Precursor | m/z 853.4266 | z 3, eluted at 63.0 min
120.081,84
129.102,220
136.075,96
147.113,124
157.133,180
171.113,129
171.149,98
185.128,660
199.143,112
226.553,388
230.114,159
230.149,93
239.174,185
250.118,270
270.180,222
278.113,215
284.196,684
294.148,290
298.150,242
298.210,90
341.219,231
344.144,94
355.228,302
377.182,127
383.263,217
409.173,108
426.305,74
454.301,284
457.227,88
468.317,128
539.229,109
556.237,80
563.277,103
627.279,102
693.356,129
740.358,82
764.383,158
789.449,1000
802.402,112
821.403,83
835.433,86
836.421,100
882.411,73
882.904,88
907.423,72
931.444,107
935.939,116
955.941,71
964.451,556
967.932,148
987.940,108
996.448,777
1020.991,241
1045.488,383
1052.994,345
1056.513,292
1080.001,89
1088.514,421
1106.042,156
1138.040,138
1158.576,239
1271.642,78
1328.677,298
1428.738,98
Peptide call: LAVVAIGGNAVNRPGEEATAENMM(ox)K (prob. 0.85) / LAVVAIGGNAVNRPGEEATAENM(ox)MK (prob. 0.05)
These differ only in where the modification sits.
PTMs: oxidation on M24
Calculated mass: 2557.2629 Da
Error: -1.9 ppm
Explained intensity: 52%
Bonds covered: 10 of 24
Source protein: Carbamate kinase (Ferpe_2062, H9UF15)
Location: 4-28
Taxon: Fervidobacterium pennivorans
Neutral mass: 2557.258 Da
Order not shown by the fragments: L1-A2, G8-N9, A10-E21, N22-M23
Assigned peaks, taking the likeliest candidate: 129.10 -> y1-H2O, 147.11 -> y1, 157.13 -> a2, 185.13 -> b2, 230.15 -> y2-CH4SO, 270.18 -> internal AVV, 284.20 -> b3, 294.15 -> y2, 341.22 -> internal AVVA, 383.26 -> b4, 426.31 -> a5, 454.30 -> b5, 539.23 -> y4, 882.41 -> y16^2+, 935.94 -> y18-CH4SO^2+, 964.45 -> y19-CH4SO^2+, 967.93 -> y18^2+, 987.94 -> y19-NH3^2+, 996.45 -> y19^2+, 1020.99 -> y20-CH4SO^2+, 1052.99 -> y20^2+, 1056.51 -> y21-CH4SO^2+, 1080.00 -> y21-NH3^2+, 1088.51 -> y21^2+, 1106.04 -> y22-CH4SO^2+, 1138.04 -> y22^2+

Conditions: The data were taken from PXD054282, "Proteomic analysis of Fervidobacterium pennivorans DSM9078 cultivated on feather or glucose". Sample: Fervidobacterium pennivorans DSM 9078. Sample details: strain: DSM 9078; genome: CP003260. Cleavage enzyme: trypsin. MS/MS acquired on Orbitrap Exploris 480.